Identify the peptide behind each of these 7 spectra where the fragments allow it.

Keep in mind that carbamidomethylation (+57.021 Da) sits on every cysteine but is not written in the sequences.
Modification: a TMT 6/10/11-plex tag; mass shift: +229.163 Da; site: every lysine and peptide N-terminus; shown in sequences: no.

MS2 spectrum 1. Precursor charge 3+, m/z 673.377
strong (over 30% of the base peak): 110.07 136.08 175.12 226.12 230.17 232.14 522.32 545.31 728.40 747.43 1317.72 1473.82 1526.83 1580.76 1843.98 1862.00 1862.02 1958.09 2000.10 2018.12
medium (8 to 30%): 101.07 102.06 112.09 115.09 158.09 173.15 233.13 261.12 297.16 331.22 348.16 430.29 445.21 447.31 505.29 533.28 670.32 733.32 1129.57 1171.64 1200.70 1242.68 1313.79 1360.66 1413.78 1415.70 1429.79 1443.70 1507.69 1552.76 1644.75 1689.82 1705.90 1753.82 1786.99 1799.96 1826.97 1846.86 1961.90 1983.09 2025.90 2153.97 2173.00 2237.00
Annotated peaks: -
Leading candidate: no peptide assigned

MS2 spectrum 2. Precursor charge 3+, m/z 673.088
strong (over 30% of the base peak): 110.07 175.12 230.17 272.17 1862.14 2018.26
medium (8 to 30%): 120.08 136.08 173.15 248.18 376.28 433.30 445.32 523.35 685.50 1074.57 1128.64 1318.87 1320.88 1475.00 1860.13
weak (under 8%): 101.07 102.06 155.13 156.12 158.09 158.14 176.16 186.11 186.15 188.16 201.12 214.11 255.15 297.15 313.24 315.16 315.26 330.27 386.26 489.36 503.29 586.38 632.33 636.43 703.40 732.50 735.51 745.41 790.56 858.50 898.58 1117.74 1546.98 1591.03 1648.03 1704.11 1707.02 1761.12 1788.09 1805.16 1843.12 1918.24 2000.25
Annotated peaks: -
Leading candidate: not identified

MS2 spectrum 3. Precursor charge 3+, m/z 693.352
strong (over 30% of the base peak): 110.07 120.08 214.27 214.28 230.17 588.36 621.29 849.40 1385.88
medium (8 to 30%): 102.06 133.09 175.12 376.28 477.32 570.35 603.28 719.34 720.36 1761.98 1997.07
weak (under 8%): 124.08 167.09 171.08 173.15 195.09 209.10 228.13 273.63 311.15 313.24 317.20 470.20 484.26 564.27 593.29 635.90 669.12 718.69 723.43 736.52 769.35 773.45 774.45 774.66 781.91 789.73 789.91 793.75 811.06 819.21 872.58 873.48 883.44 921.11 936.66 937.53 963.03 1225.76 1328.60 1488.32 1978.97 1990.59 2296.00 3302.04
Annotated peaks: -
Leading candidate: not identified

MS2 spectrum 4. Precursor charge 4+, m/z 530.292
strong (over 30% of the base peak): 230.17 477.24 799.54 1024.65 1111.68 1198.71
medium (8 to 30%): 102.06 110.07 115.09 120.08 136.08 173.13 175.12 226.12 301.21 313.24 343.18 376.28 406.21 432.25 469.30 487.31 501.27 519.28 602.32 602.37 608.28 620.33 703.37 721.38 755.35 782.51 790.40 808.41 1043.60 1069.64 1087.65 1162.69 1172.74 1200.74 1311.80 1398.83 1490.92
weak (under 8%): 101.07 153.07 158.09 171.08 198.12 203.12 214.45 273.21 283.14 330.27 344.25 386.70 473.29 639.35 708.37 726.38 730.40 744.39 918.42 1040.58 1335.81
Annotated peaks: -
Leading candidate: none found

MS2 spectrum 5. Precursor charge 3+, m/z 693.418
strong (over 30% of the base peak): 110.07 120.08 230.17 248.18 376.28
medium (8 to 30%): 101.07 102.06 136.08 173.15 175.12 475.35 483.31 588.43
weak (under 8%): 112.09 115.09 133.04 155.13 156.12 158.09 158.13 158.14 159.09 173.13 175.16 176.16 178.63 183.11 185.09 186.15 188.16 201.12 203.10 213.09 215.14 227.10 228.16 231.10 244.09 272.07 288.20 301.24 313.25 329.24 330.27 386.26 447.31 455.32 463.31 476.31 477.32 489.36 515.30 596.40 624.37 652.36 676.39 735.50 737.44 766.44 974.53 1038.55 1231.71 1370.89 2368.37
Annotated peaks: -
Leading candidate: none found

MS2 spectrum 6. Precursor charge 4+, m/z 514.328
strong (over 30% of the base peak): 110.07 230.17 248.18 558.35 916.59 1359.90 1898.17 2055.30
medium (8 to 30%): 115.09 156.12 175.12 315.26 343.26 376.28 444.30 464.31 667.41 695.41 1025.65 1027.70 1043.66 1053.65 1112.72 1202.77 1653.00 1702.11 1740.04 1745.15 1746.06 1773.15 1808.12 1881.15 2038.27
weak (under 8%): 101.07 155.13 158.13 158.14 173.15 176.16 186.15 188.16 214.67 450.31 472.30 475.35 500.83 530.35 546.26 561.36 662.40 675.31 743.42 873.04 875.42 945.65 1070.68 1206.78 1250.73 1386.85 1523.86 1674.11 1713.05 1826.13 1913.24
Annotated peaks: -
Leading candidate: no reliable match

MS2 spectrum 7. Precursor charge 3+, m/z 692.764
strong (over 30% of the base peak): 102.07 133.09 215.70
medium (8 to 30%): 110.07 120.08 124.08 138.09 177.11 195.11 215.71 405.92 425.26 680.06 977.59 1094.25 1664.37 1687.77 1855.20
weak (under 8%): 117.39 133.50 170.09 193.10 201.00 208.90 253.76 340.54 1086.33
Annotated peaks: -
Leading candidate: unassigned

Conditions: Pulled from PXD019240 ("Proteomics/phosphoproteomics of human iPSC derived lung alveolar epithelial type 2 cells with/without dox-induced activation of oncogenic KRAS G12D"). Organism of origin: Homo sapiens. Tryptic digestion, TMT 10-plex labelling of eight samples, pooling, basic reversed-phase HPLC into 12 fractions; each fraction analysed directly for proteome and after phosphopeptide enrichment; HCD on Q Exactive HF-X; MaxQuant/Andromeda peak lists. Digested with trypsin. Data acquired on Q Exactive HF-X. These are deconvoluted peaks, so an ion of higher charge, the precursor included, can appear at its 1+ m/z.